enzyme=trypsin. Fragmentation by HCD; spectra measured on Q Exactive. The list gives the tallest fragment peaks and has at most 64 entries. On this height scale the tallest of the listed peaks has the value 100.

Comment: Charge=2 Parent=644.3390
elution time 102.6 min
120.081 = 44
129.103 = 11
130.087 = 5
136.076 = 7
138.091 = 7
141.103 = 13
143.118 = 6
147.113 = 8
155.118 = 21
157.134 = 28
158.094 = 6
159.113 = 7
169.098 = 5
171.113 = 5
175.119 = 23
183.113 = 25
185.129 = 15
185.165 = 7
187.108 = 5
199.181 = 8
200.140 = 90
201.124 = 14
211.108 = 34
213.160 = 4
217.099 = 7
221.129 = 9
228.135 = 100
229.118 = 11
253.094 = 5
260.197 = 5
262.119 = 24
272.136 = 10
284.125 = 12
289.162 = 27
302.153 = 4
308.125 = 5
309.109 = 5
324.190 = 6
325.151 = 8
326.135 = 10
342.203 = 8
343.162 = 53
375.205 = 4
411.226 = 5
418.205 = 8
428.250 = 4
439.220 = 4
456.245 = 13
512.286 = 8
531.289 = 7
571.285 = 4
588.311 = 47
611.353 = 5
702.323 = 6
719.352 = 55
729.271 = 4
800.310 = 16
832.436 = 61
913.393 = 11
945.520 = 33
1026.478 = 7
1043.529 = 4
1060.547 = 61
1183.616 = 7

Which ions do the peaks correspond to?
y1 at 175.119 | y2 at 289.162 | y3 at 418.205 | y4 at 531.289 | y5 at 588.311 | y6 at 719.352 | y7 at 832.436 | y8 at 945.520 | y9 at 1060.547 | b2 at 228.135 | b3 at 343.162 | b4 at 456.245 | y1-NH3 at 158.094 | y2-NH3 at 272.136 | y5-NH3 at 571.285 | y6-NH3 at 702.323 | y9-NH3 at 1043.529 | b2-NH3 at 211.108 | b3-H2O at 325.151 | b3-NH3 at 326.135 | b4-NH3 at 439.220 | a2 at 200.140 | a4 at 428.250 | int GL-CO at 143.118 | int GL at 171.113 | int LD-CO at 201.124 | int LD at 229.118 | int LMG at 302.153 | int LDI at 342.203

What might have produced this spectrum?
NLDILMGLENR
Probability correct: 99%
Runners-up: n/a

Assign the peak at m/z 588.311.
The peak at m/z 588.311 is assigned to y5, which represents the last 5 residues (GLENR), charge 1+.

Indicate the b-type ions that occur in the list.
b2, b3 and b4.

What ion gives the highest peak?
m/z: 228.135 | Ion: b2 | Description: the first 2 residues (NL), charge 1+